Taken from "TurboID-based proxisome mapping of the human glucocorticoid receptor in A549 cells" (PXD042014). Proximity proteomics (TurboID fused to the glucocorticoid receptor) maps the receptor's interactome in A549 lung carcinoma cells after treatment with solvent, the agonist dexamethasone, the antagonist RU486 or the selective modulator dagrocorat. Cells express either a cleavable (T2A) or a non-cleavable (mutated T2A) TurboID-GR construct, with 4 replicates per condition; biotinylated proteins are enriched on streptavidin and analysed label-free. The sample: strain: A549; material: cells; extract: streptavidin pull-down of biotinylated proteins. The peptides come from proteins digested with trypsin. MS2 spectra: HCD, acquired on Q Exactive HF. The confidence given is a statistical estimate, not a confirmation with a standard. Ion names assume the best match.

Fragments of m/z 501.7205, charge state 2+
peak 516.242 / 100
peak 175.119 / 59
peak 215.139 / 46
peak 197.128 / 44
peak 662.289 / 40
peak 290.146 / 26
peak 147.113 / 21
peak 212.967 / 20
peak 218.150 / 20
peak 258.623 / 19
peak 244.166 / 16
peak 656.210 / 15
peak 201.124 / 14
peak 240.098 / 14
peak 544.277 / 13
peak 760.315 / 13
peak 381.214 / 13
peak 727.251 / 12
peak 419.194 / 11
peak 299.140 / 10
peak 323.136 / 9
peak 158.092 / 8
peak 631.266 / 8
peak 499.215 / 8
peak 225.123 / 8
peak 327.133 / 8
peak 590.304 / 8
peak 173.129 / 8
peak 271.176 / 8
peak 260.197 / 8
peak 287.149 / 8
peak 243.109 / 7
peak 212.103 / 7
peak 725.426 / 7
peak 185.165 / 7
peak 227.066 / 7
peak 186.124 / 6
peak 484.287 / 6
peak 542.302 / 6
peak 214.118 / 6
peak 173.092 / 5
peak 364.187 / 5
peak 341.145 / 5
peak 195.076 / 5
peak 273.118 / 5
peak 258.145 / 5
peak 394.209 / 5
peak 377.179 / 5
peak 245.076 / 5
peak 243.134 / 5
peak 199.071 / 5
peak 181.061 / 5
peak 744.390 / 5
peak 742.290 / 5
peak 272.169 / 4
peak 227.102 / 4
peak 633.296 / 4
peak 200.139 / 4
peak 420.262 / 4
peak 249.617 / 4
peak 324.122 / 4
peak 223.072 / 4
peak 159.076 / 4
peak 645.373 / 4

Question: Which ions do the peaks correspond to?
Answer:
175.119	y(1)
290.146	y(2)
419.194	y(3)
516.242	y(4)
258.623	y(4)²⁺
631.266	y(5)
760.315	y(6)
243.134	b(2)
158.092	y(1)-NH3
273.118	y(2)-NH3
499.215	y(4)-NH3
249.617	y(4)-H2O²⁺
742.290	y(6)-H2O
225.123	b(2)-H2O
215.139	a(2)
227.066	int. ED-H2O
227.102	int. PE
245.076	int. ED

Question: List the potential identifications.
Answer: EIEDPEDR
Conf.: high

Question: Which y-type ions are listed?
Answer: y1, y2, y3, y4, y5 and y6.

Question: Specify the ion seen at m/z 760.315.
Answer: Peak at m/z 760.315, assigned y(6): the last 6 residues (EDPEDR), charge 1+.

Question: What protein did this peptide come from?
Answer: Calnexin (CANX, P27824), residues 275 to 282.

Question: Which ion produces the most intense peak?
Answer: m/z 516.242 is due to y(4), that is, the last 4 residues (PEDR), charge 1+.